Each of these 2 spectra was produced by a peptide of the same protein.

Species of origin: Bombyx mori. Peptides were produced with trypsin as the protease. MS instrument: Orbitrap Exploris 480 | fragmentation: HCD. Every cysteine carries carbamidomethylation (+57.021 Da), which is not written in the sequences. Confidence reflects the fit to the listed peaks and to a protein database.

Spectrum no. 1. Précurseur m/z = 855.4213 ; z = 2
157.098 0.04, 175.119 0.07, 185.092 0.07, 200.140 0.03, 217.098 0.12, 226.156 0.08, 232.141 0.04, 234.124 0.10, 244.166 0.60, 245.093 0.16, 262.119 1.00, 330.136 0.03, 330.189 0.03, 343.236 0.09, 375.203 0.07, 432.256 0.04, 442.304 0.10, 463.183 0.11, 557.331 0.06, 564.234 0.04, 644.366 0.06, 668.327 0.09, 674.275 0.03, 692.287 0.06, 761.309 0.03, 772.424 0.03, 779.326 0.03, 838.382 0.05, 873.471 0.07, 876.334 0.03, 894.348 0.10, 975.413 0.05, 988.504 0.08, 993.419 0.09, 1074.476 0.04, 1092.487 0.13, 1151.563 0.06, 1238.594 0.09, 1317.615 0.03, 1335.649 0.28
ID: FNIPSYDTQSN(deam)VVPK, 0.99
Peak labels: 244.166 is y_2, 343.236 is y_3, 442.304 is y_4, 557.331 is y_5, 644.366 is y_6, 772.424 is y_7, 873.471 is y_8, 988.504 is y_9, 1151.563 is y_10, 1238.594 is y_11, 1335.649 is y_12, 668.327 is y_12^2, 262.119 is b_2, 375.203 is b_3, 226.156 is y_2-H2O, 245.093 is b_2-NH3, 234.124 is a_2, 157.098 is internal-PS-CO, 185.092 is internal-PS, 463.183 is internal-PSYD, 564.234 is internal-PSYDT, 692.287 is internal-PSYDTQ

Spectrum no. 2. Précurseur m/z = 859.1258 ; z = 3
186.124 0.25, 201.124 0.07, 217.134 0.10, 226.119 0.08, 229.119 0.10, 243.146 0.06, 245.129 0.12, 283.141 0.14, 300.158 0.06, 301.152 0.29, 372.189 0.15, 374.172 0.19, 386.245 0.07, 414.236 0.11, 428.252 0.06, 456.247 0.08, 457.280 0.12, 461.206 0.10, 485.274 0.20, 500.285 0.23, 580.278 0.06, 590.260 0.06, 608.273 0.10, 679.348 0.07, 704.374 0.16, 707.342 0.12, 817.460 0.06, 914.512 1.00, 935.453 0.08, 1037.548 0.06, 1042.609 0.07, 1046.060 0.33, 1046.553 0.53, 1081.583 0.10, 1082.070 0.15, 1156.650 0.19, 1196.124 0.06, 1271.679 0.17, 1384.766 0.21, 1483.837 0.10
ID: GKDLAPFESFVLDNKPLGFPLDR, 0.99
Peak labels: 500.285 is y_4, 704.374 is y_6, 817.460 is y_7, 914.512 is y_8, 1042.609 is y_9, 1156.650 is y_10, 1271.679 is y_11, 1384.766 is y_12, 1483.837 is y_13, 1046.060 is y_18^2, 186.124 is b_2, 301.152 is b_3, 414.236 is b_4, 485.274 is b_5, 1037.548 is y_18-NH3^2, 283.141 is b_3-H2O, 457.280 is a_5, 201.124 is internal-DL-CO, 217.134 is internal-PF-CO, 229.119 is internal-DL, 243.146 is internal-NK, 245.129 is internal-PF, 300.158 is internal-DLA, 374.172 is internal-PFE, 428.252 is internal-KDLA, 461.206 is internal-PFES, 608.273 is internal-PFESF, 707.342 is internal-PFESFV, 1046.553 is y_18^2+i

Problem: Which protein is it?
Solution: Arylphorin (733005, Q1HPP4).

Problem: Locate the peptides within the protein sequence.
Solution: GKDLAPFESFVLDNKPLGFPLDR (636-658), FNIPSYDTQSNVVPK (688-702).

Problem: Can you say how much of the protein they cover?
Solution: Coverage = 38/703 residues = 5%.